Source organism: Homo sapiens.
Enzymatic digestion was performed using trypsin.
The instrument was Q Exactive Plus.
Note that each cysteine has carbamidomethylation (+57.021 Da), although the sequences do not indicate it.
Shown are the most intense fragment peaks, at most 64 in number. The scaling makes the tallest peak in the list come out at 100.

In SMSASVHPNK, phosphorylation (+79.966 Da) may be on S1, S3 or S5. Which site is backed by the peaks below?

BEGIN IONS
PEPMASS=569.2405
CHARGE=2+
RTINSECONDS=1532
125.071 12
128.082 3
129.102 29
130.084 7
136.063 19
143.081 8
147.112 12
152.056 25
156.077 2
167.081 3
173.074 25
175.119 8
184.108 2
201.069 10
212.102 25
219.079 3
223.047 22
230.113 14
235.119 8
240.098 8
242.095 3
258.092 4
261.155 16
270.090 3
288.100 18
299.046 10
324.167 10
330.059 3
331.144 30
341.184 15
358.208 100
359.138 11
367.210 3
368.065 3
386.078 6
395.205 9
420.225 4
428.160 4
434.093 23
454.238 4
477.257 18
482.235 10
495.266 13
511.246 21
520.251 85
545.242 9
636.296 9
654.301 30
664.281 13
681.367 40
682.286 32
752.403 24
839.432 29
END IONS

The location is S1: S(+79.97)MSASVHPNK. It is S1, and not S3, that fits b(2) at 299.046, y(8)(2+) at 420.225 and y(8) at 839.432. There is a fit between y(6) at 681.367, y(7) at 752.403 and y(8) at 839.432 and S1, and none between y(6) at 681.367, y(7) at 752.403 and y(8) at 839.432 and S5.

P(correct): 0.99
Annotation: 129.10 y(1)-H2O; 130.08 y(1)-NH3; 147.11 y(1); 184.11 internal PN-CO; 201.07 b(2)-H3PO4; 212.10 internal PN; 219.08 internal MS; 235.12 internal HP; 261.16 y(2); 288.10 b(3)-H3PO4; 299.05 b(2); 324.17 internal SVH; 341.18 y(6)(2+); 358.21 y(3); 359.14 b(4)-H3PO4; 368.07 b(3)-H2O; 386.08 b(3); 395.21 internal ASVH; 420.23 y(8)(2+); 477.26 y(4)-H2O; 495.27 y(4); 520.25 precursor-H3PO4(2+); 545.24 b(6)-H3PO4; 681.37 y(6); 752.40 y(7); 839.43 y(8)